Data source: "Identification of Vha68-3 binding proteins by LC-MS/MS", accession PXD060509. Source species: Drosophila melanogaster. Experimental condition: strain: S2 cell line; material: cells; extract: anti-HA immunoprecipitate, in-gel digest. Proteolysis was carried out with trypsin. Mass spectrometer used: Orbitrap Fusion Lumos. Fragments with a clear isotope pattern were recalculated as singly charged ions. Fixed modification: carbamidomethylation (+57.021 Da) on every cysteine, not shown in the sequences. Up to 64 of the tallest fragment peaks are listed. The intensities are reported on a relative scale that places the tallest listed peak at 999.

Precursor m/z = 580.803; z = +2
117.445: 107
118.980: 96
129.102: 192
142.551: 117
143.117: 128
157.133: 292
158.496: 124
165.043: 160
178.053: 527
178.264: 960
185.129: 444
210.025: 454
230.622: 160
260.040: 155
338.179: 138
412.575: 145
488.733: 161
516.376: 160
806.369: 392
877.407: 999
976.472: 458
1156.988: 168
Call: LAVACDDGIVK, probable
Molecular formula: C49H85N13O17S; Calculated monoisotopic mass: 1159.5907 Da; Intensity explained: 45%; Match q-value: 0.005; Order taken from the database: L1-A2, C5-K11
Identified fragments: 129.102 (y(1)-H2O), 157.133 (a(2)), 185.129 (b(2)), 488.733 (y(9)²⁺), 806.369 (y(7)), 877.407 (y(8)), 976.472 (y(9))